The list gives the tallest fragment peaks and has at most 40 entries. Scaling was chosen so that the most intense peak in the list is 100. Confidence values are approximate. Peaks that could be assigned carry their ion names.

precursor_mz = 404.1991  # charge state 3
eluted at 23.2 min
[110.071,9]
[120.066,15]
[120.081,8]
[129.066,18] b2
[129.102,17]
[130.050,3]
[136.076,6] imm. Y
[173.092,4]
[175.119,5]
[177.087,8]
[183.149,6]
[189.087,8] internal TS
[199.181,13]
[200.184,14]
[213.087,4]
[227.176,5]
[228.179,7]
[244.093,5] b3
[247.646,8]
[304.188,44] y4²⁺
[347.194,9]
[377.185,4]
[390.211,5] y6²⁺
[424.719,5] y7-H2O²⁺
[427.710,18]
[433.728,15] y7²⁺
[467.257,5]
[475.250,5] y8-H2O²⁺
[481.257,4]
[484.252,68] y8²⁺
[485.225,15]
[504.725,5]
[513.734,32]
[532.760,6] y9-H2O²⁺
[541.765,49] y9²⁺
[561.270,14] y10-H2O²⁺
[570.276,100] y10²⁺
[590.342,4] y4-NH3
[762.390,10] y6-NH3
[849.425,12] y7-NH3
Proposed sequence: AGDTSGDYRRL [high, 99%]
Chemical formula: C49H79N17O19; Error: +1.4 ppm; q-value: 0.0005; Protein match: Annexin A7 (ANXA7, P20073); Position in protein: 471-481; Species: Homo sapiens; Observed mass: 1209.575 Da; Stretches of unproven order: G6-D7, Y8-L11

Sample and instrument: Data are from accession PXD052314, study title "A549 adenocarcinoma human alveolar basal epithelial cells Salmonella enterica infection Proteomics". The study's record names Escherichia coli and Homo sapiens. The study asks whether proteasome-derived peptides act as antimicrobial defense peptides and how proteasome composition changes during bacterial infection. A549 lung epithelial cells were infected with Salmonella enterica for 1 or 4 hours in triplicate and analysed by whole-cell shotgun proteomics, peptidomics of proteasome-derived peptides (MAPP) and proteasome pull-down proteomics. Sample details: strain: A549; material: cells. These are peptides measured without any protease digest. Recorded with HCD fragmentation (instrument: Orbitrap Exploris 480).